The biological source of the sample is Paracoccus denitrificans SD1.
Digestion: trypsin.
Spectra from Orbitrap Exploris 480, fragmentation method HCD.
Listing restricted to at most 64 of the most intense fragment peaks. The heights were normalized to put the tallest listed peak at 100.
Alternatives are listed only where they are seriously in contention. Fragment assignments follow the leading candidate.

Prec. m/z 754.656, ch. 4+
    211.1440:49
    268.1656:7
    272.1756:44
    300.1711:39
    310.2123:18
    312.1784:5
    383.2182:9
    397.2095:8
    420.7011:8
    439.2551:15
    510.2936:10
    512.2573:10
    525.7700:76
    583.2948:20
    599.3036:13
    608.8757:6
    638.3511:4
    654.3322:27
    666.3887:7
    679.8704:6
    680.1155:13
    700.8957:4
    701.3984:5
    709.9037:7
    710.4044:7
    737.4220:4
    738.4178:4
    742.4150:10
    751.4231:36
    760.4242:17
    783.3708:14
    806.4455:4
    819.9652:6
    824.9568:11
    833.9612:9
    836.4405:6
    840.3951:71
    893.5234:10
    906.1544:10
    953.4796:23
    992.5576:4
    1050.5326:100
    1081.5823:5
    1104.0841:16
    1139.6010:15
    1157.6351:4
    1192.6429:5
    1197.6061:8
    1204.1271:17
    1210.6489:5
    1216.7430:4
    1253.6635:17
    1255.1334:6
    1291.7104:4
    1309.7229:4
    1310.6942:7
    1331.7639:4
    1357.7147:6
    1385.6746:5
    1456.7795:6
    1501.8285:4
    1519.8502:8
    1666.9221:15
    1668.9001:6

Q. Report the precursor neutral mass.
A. From (m/z − 1.00728) × 4 we get 3014.595 Da.

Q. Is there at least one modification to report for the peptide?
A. The answer is no.

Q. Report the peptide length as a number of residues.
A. 28 amino acid residues.

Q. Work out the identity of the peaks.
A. 312.1784: y2; 383.2182: y3; 512.2573: y4; 583.2948: y5; 654.3322: y6; 783.3708: y7; 840.3951: y8; 420.7011: y8^2; 953.4796: y9; 1050.5326: y10; 525.7700: y10^2; 1197.6061: y11; 599.3036: y11^2; 1385.6746: y13; 1104.0841: y21^2; 1139.6010: y22^2; 1204.1271: y23^2; 1253.6635: y24^2; 906.1544: y26^3; 679.8704: y26^4; 300.1711: b2; 738.4178: b6; 272.1756: a2; 211.1440: internal PL; 268.1656: internal PLG; 310.2123: internal PLV; 397.2095: internal PLGE; 439.2551: internal PLVE; 510.2936: internal PLVEA; 680.1155: y26^4 iso1

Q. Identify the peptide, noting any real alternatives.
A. LWPLVEAGAVRPLIDSTFPLGEAAEAHR
Assignment confidence: near certain